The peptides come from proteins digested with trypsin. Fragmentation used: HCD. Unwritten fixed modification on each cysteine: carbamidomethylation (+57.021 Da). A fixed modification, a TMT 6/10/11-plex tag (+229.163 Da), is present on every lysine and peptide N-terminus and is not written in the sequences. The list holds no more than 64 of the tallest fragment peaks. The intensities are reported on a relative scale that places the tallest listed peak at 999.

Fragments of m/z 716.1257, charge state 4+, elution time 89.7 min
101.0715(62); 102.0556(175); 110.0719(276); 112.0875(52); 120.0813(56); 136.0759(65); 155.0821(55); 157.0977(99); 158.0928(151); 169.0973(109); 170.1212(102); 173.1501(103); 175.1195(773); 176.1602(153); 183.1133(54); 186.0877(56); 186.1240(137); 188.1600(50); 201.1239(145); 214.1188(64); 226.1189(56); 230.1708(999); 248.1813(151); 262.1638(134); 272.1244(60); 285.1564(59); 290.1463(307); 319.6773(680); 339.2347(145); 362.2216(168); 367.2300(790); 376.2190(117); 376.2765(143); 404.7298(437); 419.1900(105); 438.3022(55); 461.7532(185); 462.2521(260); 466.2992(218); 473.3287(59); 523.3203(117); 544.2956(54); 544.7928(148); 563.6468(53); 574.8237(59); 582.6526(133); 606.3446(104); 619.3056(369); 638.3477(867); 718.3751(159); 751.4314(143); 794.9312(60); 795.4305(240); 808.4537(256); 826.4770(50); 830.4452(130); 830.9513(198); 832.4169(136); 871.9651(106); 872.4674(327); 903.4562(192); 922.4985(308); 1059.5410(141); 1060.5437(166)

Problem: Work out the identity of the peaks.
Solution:
102.0556 Imm-E
110.0719 Imm-H
112.0875 Imm-R-NH3
157.0977 int(VG)
158.0928 y_1-NH3
175.1195 y_1
183.1133 int(SI-H2O)
186.0877 int(AN)
186.1240 int(NV-CO)
201.1239 int(SI)
214.1188 int(NV)
230.1708 intact tag
262.1638 b_3++
272.1244 int(VGD)
285.1564 int(LGN)
290.1463 y_2
319.6773 b_4++
339.2347 a_1
367.2300 b_1
376.2190 b_5++
404.7298 b_6++
419.1900 y_3
438.3022 a_2
461.7532 b_7++
466.2992 b_2
523.3203 b_3
619.3056 y_5
638.3477 b_4
718.3751 y_6
751.4314 b_5
794.9312 y_13++
808.4537 b_6
830.4452 y_14++
830.9513 y_14++ isotope
832.4169 y_7
871.9651 y_15-H3PO4++
903.4562 y_8
922.4985 b_7
1059.5410 y_10
1060.5437 y_10 isotope

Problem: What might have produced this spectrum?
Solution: HVGDLGNVT[+79.9663]AGKDGVANVSIEDR
Chance of being right: 0.99
Lower-ranked matches: none found

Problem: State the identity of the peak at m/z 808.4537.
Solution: m/z 808.4537 is labelled b_6, which refers to the first 6 residues (HVGDLG), charge 1+.